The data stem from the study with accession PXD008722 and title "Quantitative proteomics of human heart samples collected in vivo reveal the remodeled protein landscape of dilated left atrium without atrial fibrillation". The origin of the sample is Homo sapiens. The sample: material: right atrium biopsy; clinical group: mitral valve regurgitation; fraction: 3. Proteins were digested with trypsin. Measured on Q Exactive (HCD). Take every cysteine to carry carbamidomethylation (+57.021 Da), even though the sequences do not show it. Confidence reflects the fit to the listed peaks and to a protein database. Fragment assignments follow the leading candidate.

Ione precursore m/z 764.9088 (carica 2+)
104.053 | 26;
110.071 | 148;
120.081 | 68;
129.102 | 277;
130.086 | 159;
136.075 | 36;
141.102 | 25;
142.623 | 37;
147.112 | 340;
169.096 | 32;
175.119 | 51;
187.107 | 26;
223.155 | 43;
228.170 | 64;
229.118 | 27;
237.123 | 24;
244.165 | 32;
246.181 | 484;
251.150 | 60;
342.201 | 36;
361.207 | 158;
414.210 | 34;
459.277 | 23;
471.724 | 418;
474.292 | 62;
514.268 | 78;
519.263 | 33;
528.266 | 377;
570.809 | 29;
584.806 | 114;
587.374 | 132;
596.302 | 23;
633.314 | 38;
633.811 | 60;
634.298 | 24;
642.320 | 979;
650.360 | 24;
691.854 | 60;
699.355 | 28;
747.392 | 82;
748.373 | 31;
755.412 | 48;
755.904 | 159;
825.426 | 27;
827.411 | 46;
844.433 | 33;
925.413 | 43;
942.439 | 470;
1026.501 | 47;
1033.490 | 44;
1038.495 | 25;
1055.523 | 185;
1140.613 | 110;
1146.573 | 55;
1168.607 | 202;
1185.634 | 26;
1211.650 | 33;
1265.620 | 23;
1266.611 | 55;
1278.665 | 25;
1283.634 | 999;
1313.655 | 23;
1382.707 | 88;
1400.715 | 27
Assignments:
* 147.112 = y1
* 246.181 = y2
* 361.207 = y3
* 474.292 = y4
* 587.374 = y5
* 1278.665 = y10
* 251.150 = b2
* 699.355 = b5
* 827.411 = b6
* 414.210 = b6 2+
* 942.439 = b7
* 471.724 = b7 2+
* 1055.523 = b8
* 528.266 = b8 2+
* 1168.607 = b9
* 584.806 = b9 2+
* 1283.634 = b10
* 642.320 = b10 2+
* 1382.707 = b11
* 691.854 = b11 2+
* 129.102 = y1-H2O
* 130.086 = y1-NH3
* 228.170 = y2-H2O
* 519.263 = b4-NH3
* 925.413 = b7-NH3
* 1038.495 = b8-NH3
* 1265.620 = b10-H2O
* 1266.611 = b10-NH3
* 633.314 = b10-H2O 2+
* 633.811 = b10-NH3 2+
* 223.155 = a2
* 1140.613 = a9
* 755.904 = parent-H2O 2+
* 229.118 = internal DL
* 342.201 = internal DLL
* 110.071 = H immonium
* 136.075 = Y immonium
Call: HLREYQDLLN[+0.9840]VK [0.99]
Chemical formula: C68H109N19O21